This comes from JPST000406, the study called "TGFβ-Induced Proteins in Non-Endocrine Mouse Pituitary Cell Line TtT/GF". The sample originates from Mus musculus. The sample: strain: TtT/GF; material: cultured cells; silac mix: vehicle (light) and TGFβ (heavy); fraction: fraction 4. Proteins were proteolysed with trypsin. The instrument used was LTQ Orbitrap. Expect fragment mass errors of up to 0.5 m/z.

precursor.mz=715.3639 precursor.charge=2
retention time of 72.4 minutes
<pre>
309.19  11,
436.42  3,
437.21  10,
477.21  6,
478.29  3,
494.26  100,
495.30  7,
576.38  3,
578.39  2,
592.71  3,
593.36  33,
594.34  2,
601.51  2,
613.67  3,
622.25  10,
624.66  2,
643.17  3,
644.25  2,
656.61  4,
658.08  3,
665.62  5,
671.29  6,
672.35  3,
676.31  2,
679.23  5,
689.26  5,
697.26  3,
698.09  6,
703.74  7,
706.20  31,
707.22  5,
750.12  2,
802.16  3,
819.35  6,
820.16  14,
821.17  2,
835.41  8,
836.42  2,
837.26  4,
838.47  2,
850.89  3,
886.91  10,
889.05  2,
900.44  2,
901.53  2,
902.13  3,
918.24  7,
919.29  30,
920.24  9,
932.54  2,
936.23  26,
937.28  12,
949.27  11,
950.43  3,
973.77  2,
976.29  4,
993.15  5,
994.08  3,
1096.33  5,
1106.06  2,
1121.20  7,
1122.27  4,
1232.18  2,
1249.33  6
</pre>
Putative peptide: GEFFNELVGQQR(+6.02)
Reliability: 99%
Alternatives: -
Mods: a heavy SILAC label on R12
Chemical formula: C57[13C]6H94N18O20
Theoretical neutral mass: 1428.7093 Da
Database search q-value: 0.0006
Organism: Mus musculus
Order taken from the database: G1-E2, E6-L7
Matched peaks: 309.19 y2, 437.21 y3, 477.21 y4-NH3, 494.26 y4, 495.30 y4 13C, 593.36 y5, 594.34 y5 13C, 622.25 y10^2, 689.26 y6-NH3, 819.35 b7-H2O, 820.16 b7-NH3, 821.17 b7-NH3 13C, 835.41 y7, 836.42 y7 13C, 837.26 b7, 918.24 b8-H2O, 919.29 b8-NH3, 920.24 b8-NH3 13C, 936.23 b8, 937.28 b8 13C, 949.27 y8, 950.43 y8 13C, 976.29 b9-NH3, 1096.33 y9, 1249.33 b11